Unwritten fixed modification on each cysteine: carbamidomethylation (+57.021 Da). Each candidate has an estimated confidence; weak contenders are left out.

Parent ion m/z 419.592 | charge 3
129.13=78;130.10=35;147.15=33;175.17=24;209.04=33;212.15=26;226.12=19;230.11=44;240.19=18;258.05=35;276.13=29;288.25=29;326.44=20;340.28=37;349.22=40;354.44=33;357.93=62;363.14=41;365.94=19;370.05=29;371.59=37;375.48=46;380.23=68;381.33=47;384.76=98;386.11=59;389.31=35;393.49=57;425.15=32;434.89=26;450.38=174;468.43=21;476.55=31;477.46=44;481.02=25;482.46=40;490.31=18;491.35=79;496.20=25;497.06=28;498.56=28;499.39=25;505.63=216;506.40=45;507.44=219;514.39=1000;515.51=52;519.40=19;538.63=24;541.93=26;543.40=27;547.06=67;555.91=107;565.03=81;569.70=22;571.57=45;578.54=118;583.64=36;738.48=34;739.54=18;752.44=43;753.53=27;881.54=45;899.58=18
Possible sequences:
* TKQLRQLLEK - confident
Mods: none; Chemical formula: C55H101N17O16; Calculated monoisotopic mass: 1255.7612 Da; Matched intensity: 50%; Bonds covered: 6 of 9; Measured neutral mass: 1255.754 Da; Residues whose order the peaks leave open: L4-L7
Explained peaks: y1 147.15 | b2-H2O 212.15 | b2 230.11 | y2 276.13 | y6-H2O(2+) 384.76 | y3 389.31 | b7(2+) 434.89 | y7(2+) 450.38 | b8(2+) 491.35 | y8-H2O(2+) or y8-NH3(2+) 505.63 | y8(2+) 514.39 | b9(2+) 555.91 | y9(2+) 578.54 | y7 899.58

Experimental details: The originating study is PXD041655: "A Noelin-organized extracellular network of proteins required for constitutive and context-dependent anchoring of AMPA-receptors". Organisms in this study: Mus musculus and Rattus norvegicus. The sample: method: Orbitrap Elite, nanoLC-MS/MS, CID top-10, positive; genotype: wild type; treatment: affinity purification with anti-His-tag antibody. Protein digestion was performed with trypsin. Method used for fragmentation: CID. Low-resolution MS/MS; allow 0.5 m/z on fragment masses.